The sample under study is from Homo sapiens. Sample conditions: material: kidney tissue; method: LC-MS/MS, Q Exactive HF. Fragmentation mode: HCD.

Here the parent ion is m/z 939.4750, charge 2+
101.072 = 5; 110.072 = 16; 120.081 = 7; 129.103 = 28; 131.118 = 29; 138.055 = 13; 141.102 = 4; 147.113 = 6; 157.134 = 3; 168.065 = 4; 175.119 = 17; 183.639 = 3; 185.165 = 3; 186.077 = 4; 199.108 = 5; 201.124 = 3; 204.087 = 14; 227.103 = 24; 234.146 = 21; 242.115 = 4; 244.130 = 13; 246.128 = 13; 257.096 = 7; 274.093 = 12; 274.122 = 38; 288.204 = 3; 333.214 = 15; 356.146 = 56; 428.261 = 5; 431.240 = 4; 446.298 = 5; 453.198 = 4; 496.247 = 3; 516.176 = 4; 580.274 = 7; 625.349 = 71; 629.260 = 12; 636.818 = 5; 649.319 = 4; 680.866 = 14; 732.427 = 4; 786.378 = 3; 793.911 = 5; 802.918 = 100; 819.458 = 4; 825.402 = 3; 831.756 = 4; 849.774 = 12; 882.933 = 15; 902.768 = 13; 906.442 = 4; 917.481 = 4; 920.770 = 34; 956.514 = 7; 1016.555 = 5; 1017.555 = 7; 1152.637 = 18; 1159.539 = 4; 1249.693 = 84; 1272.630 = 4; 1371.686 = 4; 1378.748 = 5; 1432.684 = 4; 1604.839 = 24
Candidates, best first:
* LC(+57.02)PEEPPVHSSAQIVSK | very strong
Source protein: Translation initiation factor eIF2B subunit gamma (EIF2B3, Q9NR50)
Position in protein: 333-349
Species: Homo sapiens
Measured neutral mass: 1876.935 Da
Order taken from the database: P3-E5, P7-V8, S11-Q13
Peak identities: 147.113 = y1, 234.146 = y2, 333.214 = y3, 446.298 = y4, 732.427 = y7, 819.458 = y8, 956.514 = y9, 1152.637 = y11, 1249.693 = y12, 625.349 = y12^2+, 1604.839 = y15, 802.918 = y15^2+, 882.933 = y16^2+, 274.122 = b2, 629.260 = b5, 129.103 = y1-18, 680.866 = y13-18^2+, 793.911 = y15-18^2+, 246.128 = a2, 199.108 = int PE-28, 227.103 = int PE, 356.146 = int PEE, 431.240 = int PPVH, 453.198 = int PEEP, 516.176 = int C(+57.02)PEE, 649.319 = int PEEPPV, 101.072 = Imm-Q, 110.072 = Imm-H